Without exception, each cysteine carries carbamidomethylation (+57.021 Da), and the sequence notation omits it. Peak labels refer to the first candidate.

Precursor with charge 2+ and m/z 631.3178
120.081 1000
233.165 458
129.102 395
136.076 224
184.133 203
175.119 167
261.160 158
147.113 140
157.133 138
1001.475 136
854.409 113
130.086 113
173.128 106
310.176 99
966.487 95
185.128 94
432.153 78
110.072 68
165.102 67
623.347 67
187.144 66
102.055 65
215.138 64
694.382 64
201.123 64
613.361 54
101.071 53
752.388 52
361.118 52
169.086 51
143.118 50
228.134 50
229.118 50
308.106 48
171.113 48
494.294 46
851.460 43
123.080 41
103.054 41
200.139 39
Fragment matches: 147.113 -> y_1; 310.176 -> y_2; 494.294 -> y_4; 623.347 -> y_5; 694.382 -> y_6; 854.409 -> y_7; 1001.475 -> y_8; 261.160 -> b_2; 129.102 -> y_1-H2O; 130.086 -> y_1-NH3; 233.165 -> a_2; 157.133 -> int(AI-CO); 185.128 -> int(AI); 308.106 -> int(FC); 361.118 -> int(CAE); 432.153 -> int(CAEA); 102.055 -> imm E; 120.081 -> imm F; 136.076 -> imm Y
ID: FLFCAEAIYK [99%]
Mods: only the fixed ones | Molecular formula: C61H88N12O15S | Backbone bonds with an ion: 7 of 9 | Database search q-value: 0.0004 | Protein: Ribulose bisphosphate carboxylase large chain (rbcL, O03042) | Organism: Arabidopsis thaliana | Order not fixed by the main ion series: F1-L2, A7-I8

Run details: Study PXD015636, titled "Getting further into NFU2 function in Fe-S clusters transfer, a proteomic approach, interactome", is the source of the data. The sample was taken from Arabidopsis thaliana. Sample conditions: material: aerial tissues of seedlings; time: 2 weeks old; extract: anti-GFP co-immunoprecipitation after formaldehyde crosslinking. The proteins underwent trypsin digestion. Acquired on Q Exactive. Fragments with a clear isotope pattern were recalculated as singly charged ions.